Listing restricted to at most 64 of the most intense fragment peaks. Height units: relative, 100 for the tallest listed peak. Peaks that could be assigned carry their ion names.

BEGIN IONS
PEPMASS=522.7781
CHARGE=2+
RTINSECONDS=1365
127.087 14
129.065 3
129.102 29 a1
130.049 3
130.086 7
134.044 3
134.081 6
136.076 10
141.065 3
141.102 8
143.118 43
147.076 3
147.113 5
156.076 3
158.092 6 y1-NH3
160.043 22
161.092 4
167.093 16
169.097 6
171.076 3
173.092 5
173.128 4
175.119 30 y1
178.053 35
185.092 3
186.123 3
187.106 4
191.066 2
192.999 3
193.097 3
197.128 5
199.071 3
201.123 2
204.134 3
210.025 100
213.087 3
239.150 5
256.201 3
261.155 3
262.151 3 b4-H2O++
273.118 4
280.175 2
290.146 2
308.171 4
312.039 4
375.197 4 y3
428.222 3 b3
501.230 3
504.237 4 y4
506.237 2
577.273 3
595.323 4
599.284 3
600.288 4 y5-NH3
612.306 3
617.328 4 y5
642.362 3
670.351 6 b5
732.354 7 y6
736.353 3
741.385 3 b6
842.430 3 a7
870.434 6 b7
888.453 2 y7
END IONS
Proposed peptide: [+57.0215]-VRDLEAER
Assignment confidence: 0.80
Next best: none

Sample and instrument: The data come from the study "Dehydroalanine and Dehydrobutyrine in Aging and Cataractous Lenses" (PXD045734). Species sampled: Homo sapiens. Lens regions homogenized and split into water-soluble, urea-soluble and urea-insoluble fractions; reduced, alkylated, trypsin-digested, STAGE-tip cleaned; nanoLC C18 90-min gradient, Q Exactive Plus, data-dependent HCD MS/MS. The sample: material: lens fiber cells; extract: urea-insoluble fraction; lens region: inner nucleus. Enzyme: trypsin. These are HCD spectra.